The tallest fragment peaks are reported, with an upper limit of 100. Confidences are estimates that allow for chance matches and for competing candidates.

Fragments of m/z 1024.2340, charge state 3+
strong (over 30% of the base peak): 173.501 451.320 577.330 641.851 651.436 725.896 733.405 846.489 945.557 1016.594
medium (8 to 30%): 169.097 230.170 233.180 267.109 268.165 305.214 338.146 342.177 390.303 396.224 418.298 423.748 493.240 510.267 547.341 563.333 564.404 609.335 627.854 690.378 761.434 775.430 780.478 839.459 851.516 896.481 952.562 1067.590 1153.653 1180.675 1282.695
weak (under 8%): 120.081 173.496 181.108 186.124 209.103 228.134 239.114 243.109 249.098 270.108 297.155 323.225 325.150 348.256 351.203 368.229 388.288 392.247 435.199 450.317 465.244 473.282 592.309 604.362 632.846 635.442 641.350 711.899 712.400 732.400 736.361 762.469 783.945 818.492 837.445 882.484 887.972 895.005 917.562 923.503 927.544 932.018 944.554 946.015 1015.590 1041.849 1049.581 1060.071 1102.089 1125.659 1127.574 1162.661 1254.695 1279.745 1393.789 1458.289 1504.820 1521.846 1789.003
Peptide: (tmtpro)-LEGELVAHEPAVQNVLDTAESLK(tmtpro) - 99%
Mods: a TMTpro tag on the N-terminus and a TMTpro tag on K23
Explained intensity: 81%
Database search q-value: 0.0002
Precursor neutral mass: 3069.680 Da
Stretches of unproven order: none
Annotated peaks: 451.320 [y1 +K(tmtpro)], 564.404 [y2 +L], 651.436 [y3 +S], 780.478 [y4 +E], 851.516 [y5 +A], 952.562 [y6 +T], 1067.590 [y7 +D], 1180.675 [y8 +L], 1279.745 [y9 +V], 1393.789 [y10 +N], 1521.846 [y11 +Q], 1789.003 [y14 +PAV], 895.005 [y14(2+)], 418.298 [b1 +(tmtpro)-L], 547.341 [b2 +E], 604.362 [b3 +G], 733.405 [b4 +E], 846.489 [b5 +L], 945.557 [b6 +V], 1016.594 [b7 +A], 1153.653 [b8 +H], 577.330 [b8(2+)], 1282.695 [b9 +E], 641.851 [b9(2+)], 690.378 [b10(2+) +P], 725.896 [b11(2+) +A], 775.430 [b12(2+) +V], 839.459 [b13(2+) +Q], 896.481 [b14(2+) +N], 946.015 [b15(2+) +V], 1060.071 [b17(2+) +LD], 762.469 [y4-H2O], 1049.581 [y7-H2O], 1162.661 [y8-H2O], 1504.820 [y11-NH3], 927.544 [b6-H2O], 632.846 [b9-H2O(2+)], 887.972 [b14-NH3(2+)], 1102.089 [b18-NH3(2+)], 390.303 [a1], 818.492 [a5], 917.562 [a6], 1125.659 [a8], 1254.695 [a9], 169.097 [internal PA], 181.108 [internal AH-CO], 209.103 [internal AH], 228.134 [internal VQ], 239.114 [internal HE-CO], 243.109 [internal QN], 249.098 [internal HE-H2O], 267.109 [internal HE], 268.165 [internal PAV], 338.146 [internal AHE], 342.177 [internal VQN], 396.224 [internal PAVQ], 435.199 [internal AHEP], 510.267 [internal PAVQN], 609.335 [internal PAVQNV], 305.214 [whole tag]

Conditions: The biological material was derived from Rattus norvegicus. Recorded for this sample: material: whole brain. The peptides come from proteins digested with trypsin. MS instrument: Orbitrap Fusion | fragmentation: HCD.